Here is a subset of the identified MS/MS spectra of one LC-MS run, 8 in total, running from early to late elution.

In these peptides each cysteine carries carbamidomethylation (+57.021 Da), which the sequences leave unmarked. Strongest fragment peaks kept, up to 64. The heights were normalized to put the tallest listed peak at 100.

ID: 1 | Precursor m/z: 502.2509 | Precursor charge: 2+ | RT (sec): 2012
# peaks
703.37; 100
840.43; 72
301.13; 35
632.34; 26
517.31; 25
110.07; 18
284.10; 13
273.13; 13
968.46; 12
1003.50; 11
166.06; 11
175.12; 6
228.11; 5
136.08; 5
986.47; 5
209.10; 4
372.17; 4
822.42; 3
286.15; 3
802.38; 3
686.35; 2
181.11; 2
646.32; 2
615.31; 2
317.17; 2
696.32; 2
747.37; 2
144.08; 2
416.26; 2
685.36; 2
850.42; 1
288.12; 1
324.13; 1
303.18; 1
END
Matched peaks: 175.12 [y1], 303.18 [y2], 416.26 [y3], 517.31 [y4], 632.34 [y5], 703.37 [y6], 840.43 [y7], 301.13 [b2], 372.17 [b3], 286.15 [y2-NH3], 615.31 [y5-NH3], 685.36 [y6-H2O], 686.35 [y6-NH3], 822.42 [y7-H2O], 273.13 [a2], 1003.50 [parent], 181.11 [internal-HA-CO], 209.10 [internal-HA], 288.12 [internal-ADT], 324.13 [internal-HAD], 110.07 [imm H], 136.08 [imm Y]
Peptide call: YHADTLQR [99%]

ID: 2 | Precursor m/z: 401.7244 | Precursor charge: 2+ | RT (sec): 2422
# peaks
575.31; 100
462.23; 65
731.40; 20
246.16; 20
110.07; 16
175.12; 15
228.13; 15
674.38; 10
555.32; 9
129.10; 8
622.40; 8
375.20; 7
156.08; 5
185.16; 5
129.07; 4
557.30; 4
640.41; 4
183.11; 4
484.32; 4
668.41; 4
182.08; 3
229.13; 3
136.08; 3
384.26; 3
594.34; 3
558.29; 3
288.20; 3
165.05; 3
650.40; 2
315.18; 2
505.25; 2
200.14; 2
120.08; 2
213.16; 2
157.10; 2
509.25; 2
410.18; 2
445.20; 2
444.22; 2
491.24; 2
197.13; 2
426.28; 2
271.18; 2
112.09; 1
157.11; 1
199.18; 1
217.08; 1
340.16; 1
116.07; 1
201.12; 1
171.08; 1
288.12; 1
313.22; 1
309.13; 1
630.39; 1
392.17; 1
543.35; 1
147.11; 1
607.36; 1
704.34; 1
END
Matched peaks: 175.12 [y1], 246.16 [y2], 375.20 [y3], 462.23 [y4], 575.31 [y5], 674.38 [y6], 731.40 [y7], 129.07 [b2], 228.13 [b3], 157.11 [y1-H2O], 229.13 [y2-NH3], 444.22 [y4-H2O], 445.20 [y4-NH3], 558.29 [y5-NH3], 200.14 [a3], 129.10 [internal-GV-CO], 157.10 [internal-GV], 183.11 [internal-LS-H2O], 185.16 [internal-VL-CO], 201.12 [internal-LS], 213.16 [internal-VL], 217.08 [internal-SE], 288.12 [internal-SEA], 112.09 [imm R-NH3]
Peptide call: AGVLSEAR [99%]

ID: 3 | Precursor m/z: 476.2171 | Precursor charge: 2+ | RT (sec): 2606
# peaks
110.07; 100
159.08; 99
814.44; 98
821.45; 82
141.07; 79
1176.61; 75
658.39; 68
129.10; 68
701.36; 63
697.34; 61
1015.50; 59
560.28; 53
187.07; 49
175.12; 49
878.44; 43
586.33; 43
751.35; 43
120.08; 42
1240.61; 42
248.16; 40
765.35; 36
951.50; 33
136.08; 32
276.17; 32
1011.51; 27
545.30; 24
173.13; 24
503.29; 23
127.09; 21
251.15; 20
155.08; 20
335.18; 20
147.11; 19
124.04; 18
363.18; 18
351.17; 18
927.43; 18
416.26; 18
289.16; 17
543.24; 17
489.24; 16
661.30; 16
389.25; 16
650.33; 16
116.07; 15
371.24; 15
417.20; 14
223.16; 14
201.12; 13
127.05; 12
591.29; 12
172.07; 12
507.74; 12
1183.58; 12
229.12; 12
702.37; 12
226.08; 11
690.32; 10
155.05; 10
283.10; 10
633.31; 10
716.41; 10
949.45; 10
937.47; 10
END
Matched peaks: 175.12 [y1], 543.24 [y4], 690.32 [y5], 110.07 [imm H], 120.08 [imm F]
Peptide call: FNFACHR [90%]

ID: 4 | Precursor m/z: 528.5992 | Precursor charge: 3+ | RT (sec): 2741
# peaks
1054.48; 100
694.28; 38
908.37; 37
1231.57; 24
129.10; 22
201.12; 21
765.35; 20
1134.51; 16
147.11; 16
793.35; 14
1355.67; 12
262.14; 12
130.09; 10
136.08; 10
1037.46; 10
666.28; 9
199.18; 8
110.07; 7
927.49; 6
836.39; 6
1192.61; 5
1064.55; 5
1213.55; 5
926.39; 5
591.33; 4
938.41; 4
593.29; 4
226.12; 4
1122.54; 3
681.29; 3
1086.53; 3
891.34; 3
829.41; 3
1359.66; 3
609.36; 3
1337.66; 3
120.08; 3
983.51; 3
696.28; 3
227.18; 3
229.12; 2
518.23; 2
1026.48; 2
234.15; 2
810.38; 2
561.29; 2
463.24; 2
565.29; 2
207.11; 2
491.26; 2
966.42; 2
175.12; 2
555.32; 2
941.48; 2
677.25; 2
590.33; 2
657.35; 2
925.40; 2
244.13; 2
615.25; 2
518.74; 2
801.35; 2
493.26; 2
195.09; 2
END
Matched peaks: 147.11 [y1], 234.15 [y2], 555.32 [y5], 927.49 [y9], 1064.55 [y10], 561.29 [y11^2], 1192.61 [y12], 1355.67 [y13], 229.12 [b2], 129.10 [y1-H2O], 130.09 [y1-NH3], 1337.66 [y13-H2O], 201.12 [a2], 110.07 [imm H], 136.08 [imm Y]
Peptide call: DIYAGHGVTDHLASK [99%]

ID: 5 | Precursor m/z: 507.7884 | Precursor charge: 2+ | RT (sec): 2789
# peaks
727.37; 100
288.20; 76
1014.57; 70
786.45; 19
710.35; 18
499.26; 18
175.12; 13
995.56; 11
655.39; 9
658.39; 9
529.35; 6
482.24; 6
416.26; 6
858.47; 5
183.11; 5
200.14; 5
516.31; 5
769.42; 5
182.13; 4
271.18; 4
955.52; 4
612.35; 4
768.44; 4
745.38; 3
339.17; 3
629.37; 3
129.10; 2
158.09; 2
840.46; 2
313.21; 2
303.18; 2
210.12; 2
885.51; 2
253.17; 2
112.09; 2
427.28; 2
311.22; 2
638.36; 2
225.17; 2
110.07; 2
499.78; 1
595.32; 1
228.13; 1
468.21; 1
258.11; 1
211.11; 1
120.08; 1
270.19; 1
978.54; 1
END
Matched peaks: 175.12 [y1], 288.20 [y2], 516.31 [y4], 745.38 [y6], 858.47 [y7], 270.19 [b2], 499.26 [b4], 612.35 [b5], 727.37 [b6], 840.46 [b7], 158.09 [y1-NH3], 271.18 [y2-NH3], 253.17 [b2-NH3], 482.24 [b4-NH3], 595.32 [b5-NH3], 710.35 [b6-NH3], 1014.57 [parent], 112.09 [imm R-NH3]
Peptide call: RLNDLDIR [99%]
Looks chimeric with: QVQEILQR, charge 2, m/z 507.29; its peaks: 228.13 [b2], 303.18 [y2], 416.26 [y3], 529.35 [y4], 658.39 [y5], 786.45 [y6], 885.51 [y7]

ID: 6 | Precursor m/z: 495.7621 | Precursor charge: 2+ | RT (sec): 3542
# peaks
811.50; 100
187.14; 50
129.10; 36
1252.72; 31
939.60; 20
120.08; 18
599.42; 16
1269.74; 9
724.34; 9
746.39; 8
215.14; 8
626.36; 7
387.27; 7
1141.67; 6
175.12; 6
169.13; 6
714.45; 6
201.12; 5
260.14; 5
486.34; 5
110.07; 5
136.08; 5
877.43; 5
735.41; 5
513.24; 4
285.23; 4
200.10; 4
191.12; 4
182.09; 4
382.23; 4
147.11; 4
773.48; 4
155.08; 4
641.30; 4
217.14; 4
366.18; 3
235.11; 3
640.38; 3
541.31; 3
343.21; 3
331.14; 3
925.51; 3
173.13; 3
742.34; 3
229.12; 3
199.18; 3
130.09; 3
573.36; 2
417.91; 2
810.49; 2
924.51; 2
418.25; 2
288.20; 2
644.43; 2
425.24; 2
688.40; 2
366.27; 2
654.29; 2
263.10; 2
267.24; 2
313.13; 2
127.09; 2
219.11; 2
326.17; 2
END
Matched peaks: 147.11 [y1], 746.39 [y6], 877.43 [y7], 129.10 [y1-H2O], 130.09 [y1-NH3], 217.14 [a2]
Peptide call: LMDLLEEK [90%]
Looks chimeric with: TLQAMKPDLVVIR, charge 3, m/z 495.29; its peaks: 175.12 [y1], 215.14 [b2], 288.20 [y2], 387.27 [y3], 486.34 [y4], 599.42 [y5], 714.45 [y6], 811.50 [y7], 939.60 [y8], 1141.67 [y10], 1269.74 [y11]

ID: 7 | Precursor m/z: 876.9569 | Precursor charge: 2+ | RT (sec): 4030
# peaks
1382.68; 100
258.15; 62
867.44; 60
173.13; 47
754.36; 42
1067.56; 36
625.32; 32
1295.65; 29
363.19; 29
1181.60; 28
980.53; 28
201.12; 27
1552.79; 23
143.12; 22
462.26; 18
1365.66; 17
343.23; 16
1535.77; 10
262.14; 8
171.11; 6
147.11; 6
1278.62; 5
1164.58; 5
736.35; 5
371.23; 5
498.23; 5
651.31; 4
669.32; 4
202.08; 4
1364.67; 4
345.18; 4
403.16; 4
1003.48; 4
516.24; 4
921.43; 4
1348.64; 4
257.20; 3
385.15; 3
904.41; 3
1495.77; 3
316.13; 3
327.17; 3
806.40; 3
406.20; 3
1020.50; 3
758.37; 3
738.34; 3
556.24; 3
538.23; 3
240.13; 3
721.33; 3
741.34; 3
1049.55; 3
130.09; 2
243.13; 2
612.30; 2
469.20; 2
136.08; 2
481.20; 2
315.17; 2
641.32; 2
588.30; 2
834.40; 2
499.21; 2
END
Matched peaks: 147.11 [y1], 262.14 [y2], 363.19 [y3], 462.26 [y4], 625.32 [y5], 754.36 [y6], 867.44 [y7], 980.53 [y8], 1067.56 [y9], 1181.60 [y10], 1295.65 [y11], 1382.68 [y12], 1495.77 [y13], 1552.79 [y14], 201.12 [b2], 258.15 [b3], 371.23 [b4], 130.09 [y1-NH3], 345.18 [y3-H2O], 736.35 [y6-H2O], 1049.55 [y9-H2O], 1164.58 [y10-NH3], 1278.62 [y11-NH3], 1364.67 [y12-H2O], 1365.66 [y12-NH3], 1535.77 [y14-NH3], 240.13 [b3-H2O], 669.32 [b7-NH3], 173.13 [a2], 343.23 [a4], 143.12 [internal-IG-CO], 171.11 [internal-IG], 202.08 [internal-SN], 243.13 [internal-IE], 315.17 [internal-ISN], 316.13 [internal-SNN], 403.16 [internal-SNNS], 406.20 [internal-IEY], 136.08 [imm Y]
Peptide call: SIGISNNSIIEYVTDK [99%]

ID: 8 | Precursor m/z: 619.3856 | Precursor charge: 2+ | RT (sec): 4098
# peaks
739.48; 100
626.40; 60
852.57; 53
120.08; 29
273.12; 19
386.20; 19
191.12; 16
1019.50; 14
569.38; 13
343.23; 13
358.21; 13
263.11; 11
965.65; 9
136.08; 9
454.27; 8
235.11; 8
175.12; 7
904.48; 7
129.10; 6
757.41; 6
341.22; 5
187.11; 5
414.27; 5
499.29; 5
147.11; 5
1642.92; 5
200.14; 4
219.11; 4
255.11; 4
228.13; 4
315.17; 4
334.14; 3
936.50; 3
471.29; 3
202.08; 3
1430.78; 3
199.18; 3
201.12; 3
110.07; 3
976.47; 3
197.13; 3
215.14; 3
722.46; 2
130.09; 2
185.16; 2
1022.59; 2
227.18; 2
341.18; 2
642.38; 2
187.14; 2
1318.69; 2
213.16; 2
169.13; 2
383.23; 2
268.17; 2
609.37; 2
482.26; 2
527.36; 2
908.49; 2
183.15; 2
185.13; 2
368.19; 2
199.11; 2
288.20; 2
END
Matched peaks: 175.12 [y1], 569.38 [y5], 626.40 [y6], 739.48 [y7], 852.57 [y8], 965.65 [y9], 273.12 [b3], 386.20 [b4], 499.29 [b5], 609.37 [y6-NH3], 722.46 [y7-NH3], 255.11 [b3-H2O], 368.19 [b4-H2O], 482.26 [b5-NH3], 358.21 [a4], 471.29 [a5], 185.13 [internal-LA], 199.18 [internal-LI-CO], 200.14 [internal-NL-CO], 202.08 [internal-SN], 227.18 [internal-LI], 228.13 [internal-NL], 268.17 [internal-LGP], 315.17 [internal-SNL], 341.22 [internal-NLI]
Peptide call: ASNLILGPILAR [98%]

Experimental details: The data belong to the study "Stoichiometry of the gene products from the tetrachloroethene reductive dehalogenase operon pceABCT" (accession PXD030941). Digestion protease: trypsin. Mass spectrometer used: Orbitrap Exploris 480.